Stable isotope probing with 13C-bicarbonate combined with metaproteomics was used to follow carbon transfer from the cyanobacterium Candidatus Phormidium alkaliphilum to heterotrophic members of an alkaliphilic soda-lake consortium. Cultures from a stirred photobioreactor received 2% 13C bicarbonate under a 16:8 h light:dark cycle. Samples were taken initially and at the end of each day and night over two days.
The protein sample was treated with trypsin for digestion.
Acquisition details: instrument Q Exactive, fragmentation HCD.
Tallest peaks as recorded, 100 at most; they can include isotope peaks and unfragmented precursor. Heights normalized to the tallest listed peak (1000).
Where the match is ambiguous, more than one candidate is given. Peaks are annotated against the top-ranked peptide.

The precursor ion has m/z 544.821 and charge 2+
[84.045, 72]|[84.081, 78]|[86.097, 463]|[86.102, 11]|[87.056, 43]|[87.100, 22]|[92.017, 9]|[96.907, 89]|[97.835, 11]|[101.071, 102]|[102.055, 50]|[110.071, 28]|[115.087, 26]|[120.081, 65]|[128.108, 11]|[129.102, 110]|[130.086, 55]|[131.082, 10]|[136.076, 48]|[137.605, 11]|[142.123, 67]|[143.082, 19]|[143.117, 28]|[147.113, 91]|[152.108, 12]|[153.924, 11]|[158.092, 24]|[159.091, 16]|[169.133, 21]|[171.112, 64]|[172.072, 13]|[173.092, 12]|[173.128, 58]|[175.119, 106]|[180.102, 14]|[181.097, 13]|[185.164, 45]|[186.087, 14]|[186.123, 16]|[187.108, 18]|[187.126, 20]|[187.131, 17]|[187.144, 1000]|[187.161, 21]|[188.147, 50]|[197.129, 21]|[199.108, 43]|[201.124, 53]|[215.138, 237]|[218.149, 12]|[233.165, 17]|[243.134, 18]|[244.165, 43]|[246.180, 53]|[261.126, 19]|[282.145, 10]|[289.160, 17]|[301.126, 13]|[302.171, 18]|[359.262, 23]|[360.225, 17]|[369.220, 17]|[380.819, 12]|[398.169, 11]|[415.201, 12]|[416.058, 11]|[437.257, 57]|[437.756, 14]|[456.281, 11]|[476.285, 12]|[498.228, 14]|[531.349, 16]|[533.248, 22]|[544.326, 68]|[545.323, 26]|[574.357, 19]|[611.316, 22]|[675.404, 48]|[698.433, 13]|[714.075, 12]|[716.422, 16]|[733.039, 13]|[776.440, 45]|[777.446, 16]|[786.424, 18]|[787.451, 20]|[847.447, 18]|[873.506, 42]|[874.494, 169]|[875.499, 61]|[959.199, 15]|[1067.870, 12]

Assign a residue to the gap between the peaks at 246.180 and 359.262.
Observed difference: 113.082. Matching residue: leucine or isoleucine (L/I). Residue mass: 113.084.

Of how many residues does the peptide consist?
It contains 11 residues.

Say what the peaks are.
imm K-17 84.081
imm L/I 86.097
imm N 87.056
imm L/I isotope 87.100
int(AA-28) 115.087
y1-18 129.102
y1-17 130.086
int(AA) 143.082
y1 147.113
int(AN-28) 158.092
int(AT) 173.092
int(IS-28) 173.128
int(AN) 186.087
a2 187.144
a2 isotope 188.147
b2-18 197.129
int(IS) 201.124
b2 215.138
y2 246.180
b3 302.171
y3 359.262
y5 531.349
b7-18 611.316
y7 716.422
y9 874.494
y9 isotope 875.499

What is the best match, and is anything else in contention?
{"TISANAATIVK": 0.99}

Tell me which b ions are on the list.
b2 and b3.

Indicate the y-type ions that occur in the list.
y1, y2, y3, y5, y7 and y9.

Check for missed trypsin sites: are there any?
The peptide contains none.

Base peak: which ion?
m/z 187.144 represents a2, namely the first 2 residues (TI), charge 1+, minus CO.